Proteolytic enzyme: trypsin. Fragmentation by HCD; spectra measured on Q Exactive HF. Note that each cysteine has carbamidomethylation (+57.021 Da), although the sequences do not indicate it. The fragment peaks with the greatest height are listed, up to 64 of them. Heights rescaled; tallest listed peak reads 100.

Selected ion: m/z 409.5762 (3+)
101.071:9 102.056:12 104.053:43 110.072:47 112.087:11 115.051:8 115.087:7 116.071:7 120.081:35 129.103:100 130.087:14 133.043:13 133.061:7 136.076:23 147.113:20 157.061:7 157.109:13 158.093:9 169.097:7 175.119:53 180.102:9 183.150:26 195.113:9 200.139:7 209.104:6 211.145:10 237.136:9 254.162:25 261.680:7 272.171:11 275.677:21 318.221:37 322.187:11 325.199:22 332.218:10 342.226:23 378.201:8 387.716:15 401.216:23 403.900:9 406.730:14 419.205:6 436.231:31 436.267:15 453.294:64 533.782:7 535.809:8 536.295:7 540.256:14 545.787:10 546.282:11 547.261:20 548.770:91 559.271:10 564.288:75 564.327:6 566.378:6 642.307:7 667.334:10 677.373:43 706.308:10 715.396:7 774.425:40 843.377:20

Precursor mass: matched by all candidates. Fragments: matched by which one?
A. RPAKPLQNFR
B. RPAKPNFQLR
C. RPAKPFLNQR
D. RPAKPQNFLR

Selected: A, RPAKPLQNFR.

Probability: 0.99
Assignments: y(4) 564.288; b(4) 453.294; y(1) 175.119; y(5) 677.373; y(6) 774.425; immonium F 120.081; y(3) 436.231; internal PL-CO 183.150; b(2) 254.162; b(3) 325.199; b(5) 2+ 275.677; y(4)-NH3 547.261; y(6) 2+ 387.716; b(4)-NH3 436.267; y(1)-H2O 157.109; y(4)-H2O 546.282; immonium R-NH3 112.087; y(2) 322.187; internal PL 211.145; b(6) 2+ 332.218; immonium Q 101.071; y(1)-NH3 158.093; precursor-NH3 3+ 403.900; b(2)-NH3 237.136; y(9) 2+ 535.809; internal AK 200.139; internal PA 169.097; y(3)-NH3 419.205